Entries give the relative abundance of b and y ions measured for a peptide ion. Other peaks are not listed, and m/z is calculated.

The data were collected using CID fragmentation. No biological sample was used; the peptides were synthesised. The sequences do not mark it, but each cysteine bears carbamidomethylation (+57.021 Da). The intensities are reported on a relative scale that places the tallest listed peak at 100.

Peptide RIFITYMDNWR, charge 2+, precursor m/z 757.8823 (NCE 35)
270.192	1	b2
316.200	1	b5++
361.158	3	y5++
361.198	3	y2
417.261	2	b3
463.252	1	b7++
475.241	73	y3
493.213	1	y7++
520.765	1	b8++
530.345	6	b4
590.268	3	y4
623.290	1	y9++
631.393	5	b5
721.309	3	y5
794.456	6	b6
884.372	5	y6
925.496	9	b7
985.420	9	y7
1040.523	100	b8
1098.504	5	y8
1154.566	14	b9
1245.572	10	y9
1340.646	7	b10
1358.656	15	y10

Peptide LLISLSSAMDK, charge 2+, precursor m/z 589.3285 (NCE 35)
227.175	36	b2
262.140	6	y2
276.128	1	y5++
319.644	1	y6++
340.259	11	b3
376.186	1	y7++
393.180	6	y3
419.702	1	y8++
427.292	13	b4
464.217	7	y4
476.244	26	y9++
532.786	3	y10++
540.376	19	b5
551.249	19	y5
627.408	7	b6
638.281	54	y6
714.440	2	b7
751.365	20	y7
785.477	3	b8
838.398	71	y8
916.517	6	b9
951.482	100	y9
1031.544	5	b10
1064.566	4	y10

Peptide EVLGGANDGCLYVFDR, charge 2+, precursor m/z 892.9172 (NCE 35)
290.146	6	y2
342.202	2	b3
399.224	1	b4
437.214	60	y3
456.245	1	b5
515.245	1	y8++
527.282	6	b6
536.283	59	y4
629.780	2	y10++
641.325	4	b7
665.298	3	y11++
693.809	2	y12++
699.346	44	y5
722.320	27	y13++
756.352	11	b8
778.862	100	y14++
812.430	22	y6
813.374	12	b9
972.461	11	y7
973.404	10	b10
1029.482	33	y8
1086.488	8	b11
1144.509	27	y9
1249.552	12	b12
1258.552	33	y10
1329.589	10	y11
1348.620	19	b13
1386.611	11	y12
1443.632	21	y13
1495.689	4	b14
1556.716	2	y14
1610.716	3	b15

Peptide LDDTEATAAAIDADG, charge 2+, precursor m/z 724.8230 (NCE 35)
229.118	3	b2
262.103	2	y3
344.145	3	b3
377.130	27	y4
445.193	4	b4
490.214	29	y5
561.251	70	y6
574.235	27	b5
632.289	59	y7
645.273	35	b6
703.326	100	y8
746.320	18	b7
804.373	27	y9
817.357	47	b8
875.411	26	y10
888.395	85	b9
959.432	41	b10
1004.453	6	y11
1072.516	76	b11
1187.543	3	b12
1220.528	5	y13
1258.580	5	b13

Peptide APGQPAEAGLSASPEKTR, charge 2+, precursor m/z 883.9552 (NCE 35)
276.167	1	y2
354.177	12	b4
404.262	6	y3
451.230	2	b5
494.775	1	y9++
522.267	3	b6
523.285	1	y10++
533.304	1	y4
558.804	1	y11++
623.325	3	y12++
630.357	26	y5
651.310	9	b7
658.844	1	y13++
707.370	63	y14++
717.389	19	y6
722.347	6	b8
771.400	10	y15++
779.368	2	b9
788.426	13	y7
796.899	1	b17++
799.910	66	y16++
848.437	30	y17++
875.458	78	y8
892.452	2	b10
979.484	2	b11
988.542	9	y9
1045.564	40	y10
1050.521	4	b12
1116.601	43	y11
1137.553	5	b13
1245.643	15	y12
1316.680	8	y13
1363.649	4	b15
1413.733	100	y14
1491.744	2	b16
1541.792	1	y15
1592.792	1	b17
1598.813	5	y16

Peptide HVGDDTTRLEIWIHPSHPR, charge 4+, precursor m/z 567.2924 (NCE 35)
166.092	1	y4+++
175.119	3	y1
198.443	1	y5+++
205.095	1	b4++
205.119	1	y3++
237.135	16	b2
244.130	2	y6+++
272.172	7	y2
294.156	2	b3
294.807	1	b8+++
297.161	13	y5++
313.132	1	b6++
332.502	2	b9+++
365.691	11	y6++
375.516	2	b10+++
381.545	2	y9+++
409.183	12	b4
409.231	12	y3
413.211	3	b11+++
422.233	4	y7++
441.707	2	b8++
462.254	3	y11+++
496.263	17	y4
498.249	6	b9++
514.288	7	y12+++
515.273	12	y8++
524.210	28	b5
562.770	1	b10++
571.815	3	y9++
581.653	40	y14+++
593.315	100	y5
619.312	33	b11++
625.258	4	b6
636.336	6	y10++
658.338	11	y16+++
665.666	6	b17+++
677.345	2	y17+++
692.878	6	y11++
710.368	52	y18+++
712.352	36	b12++
726.305	8	b7
730.374	17	y6
768.894	59	b13++
770.928	3	y12++
821.452	3	y13++
837.423	14	b14++
843.458	3	y7
882.406	1	b8
929.466	2	b16++
929.490	2	y15++
995.490	1	b9
1015.514	1	y17++
1029.538	1	y8
1046.522	1	b18++
1124.533	1	b10
1142.622	1	y9
1237.617	2	b11
1271.664	1	y10
1423.696	1	b12
1536.781	1	b13

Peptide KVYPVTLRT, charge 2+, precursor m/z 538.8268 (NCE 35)
228.171	7	b2
244.647	1	b4++
245.653	1	y4++
276.167	1	y2
294.181	1	b5++
295.187	1	y5++
389.251	2	y3
391.234	22	b3
401.247	1	b7++
425.245	30	y7++
474.779	1	y8++
479.298	6	b8++
490.298	9	y4
587.355	2	b5
589.367	9	y5
686.420	100	y6
801.487	1	b7
948.551	50	y8
957.588	1	b8

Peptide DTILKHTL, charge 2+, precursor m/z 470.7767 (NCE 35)
217.082	15	b2
233.150	22	y2
249.655	1	y4++
286.176	1	b5++
306.197	2	y5++
330.166	18	b3
354.706	6	b6++
362.739	46	y6++
370.208	17	y3
405.229	100	b7++
413.263	59	y7++
443.250	13	b4
498.303	30	y4
571.345	1	b5
611.388	62	y5
708.404	8	b6
724.472	26	y6
809.452	4	b7
825.519	1	y7

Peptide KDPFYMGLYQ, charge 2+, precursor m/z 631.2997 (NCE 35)
244.129	56	b2
310.140	1	y2
326.160	1	b5++
341.182	1	b3
420.191	4	b7++
476.733	2	b8++
480.245	1	y4
488.250	1	b4
558.265	23	b9++
611.286	3	y5
774.349	1	y6
782.354	1	b6
839.376	2	b7
921.417	1	y7
952.460	1	b8
1018.470	100	y8
1115.523	6	b9
1133.497	15	y9

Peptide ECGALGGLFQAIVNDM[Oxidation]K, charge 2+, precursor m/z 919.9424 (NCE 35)
290.081	1	b2
294.148	11	y2
347.102	2	b3
409.175	11	y3
418.139	4	b4
523.218	55	y4
531.223	13	b5
541.271	3	y9++
588.245	6	b6
622.286	81	y5
626.324	1	y11++
645.266	6	b7
654.834	2	y12++
711.376	10	y13++
735.371	40	y6
758.350	21	b8
775.406	9	y15++
806.408	51	y7
855.421	9	y16++
905.419	14	b9
934.466	27	y8
1033.477	15	b10
1081.535	76	y9
1104.514	20	b11
1194.619	15	y10
1217.598	38	b12
1251.640	37	y11
1308.662	100	y12
1316.667	39	b13
1421.746	25	y13
1430.710	8	b14
1492.783	3	y14
1545.737	9	b15
1549.804	6	y15
1692.772	2	b16

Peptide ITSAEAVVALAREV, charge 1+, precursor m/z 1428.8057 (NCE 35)
474.267	2	y4
502.251	1	b5
573.288	4	b6
587.351	3	y5
658.388	10	y6
672.356	8	b7
757.457	4	y7
771.425	5	b8
842.462	10	b9
856.525	11	y8
927.562	100	y9
955.546	6	b10
1026.583	4	b11
1056.605	7	y10
1127.642	13	y11
1182.684	35	b12
1214.674	25	y12
1311.727	59	b13
1315.722	3	y13